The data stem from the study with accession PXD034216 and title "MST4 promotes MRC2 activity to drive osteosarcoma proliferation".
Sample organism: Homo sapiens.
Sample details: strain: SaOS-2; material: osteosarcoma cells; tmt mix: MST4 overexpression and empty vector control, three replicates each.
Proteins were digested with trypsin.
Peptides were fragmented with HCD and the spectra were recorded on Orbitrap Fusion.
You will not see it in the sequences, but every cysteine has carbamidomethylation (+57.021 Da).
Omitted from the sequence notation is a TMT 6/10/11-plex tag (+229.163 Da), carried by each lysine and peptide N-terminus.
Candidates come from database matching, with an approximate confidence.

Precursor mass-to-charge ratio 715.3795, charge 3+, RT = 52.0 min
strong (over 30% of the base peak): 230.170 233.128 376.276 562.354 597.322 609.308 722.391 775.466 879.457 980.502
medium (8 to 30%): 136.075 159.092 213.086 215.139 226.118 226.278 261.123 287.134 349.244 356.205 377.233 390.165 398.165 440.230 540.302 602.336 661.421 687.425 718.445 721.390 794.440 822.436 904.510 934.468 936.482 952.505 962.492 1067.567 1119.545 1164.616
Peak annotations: 376.276 y1, 562.354 y2, 661.421 y3, 718.445 y4, 775.466 y5, 904.510 y6, 1067.567 y7, 1164.616 y8, 540.302 b2, 597.322 b3, 822.436 b5, 879.457 b6, 980.502 b7, 962.492 b7-H2O, 349.244 a1, 794.440 a5, 952.505 a7, 226.118 PQ internal, 233.128 PY-CO internal, 261.123 PY internal, 287.134 QGT internal, 390.165 PYE internal, 136.075 immonium Y, 159.092 immonium W, 230.170 intact tag
Candidates, best first:
1) FYGPQGTPYEGGVWK [very strong, 99%]
Modified residues: only the fixed ones; Elemental formula: C97[13C]8H148N20[15N]2O26; Monoisotopic mass: 2143.1144 Da; Error: +1.0 ppm; Share of listed intensity explained: 75%; Protein match: Ubiquitin-conjugating enzyme E2 H (UBE2H, P62256); Observed mass: 2143.117 Da; Order not shown by the fragments: F1-Y2, P4-Q5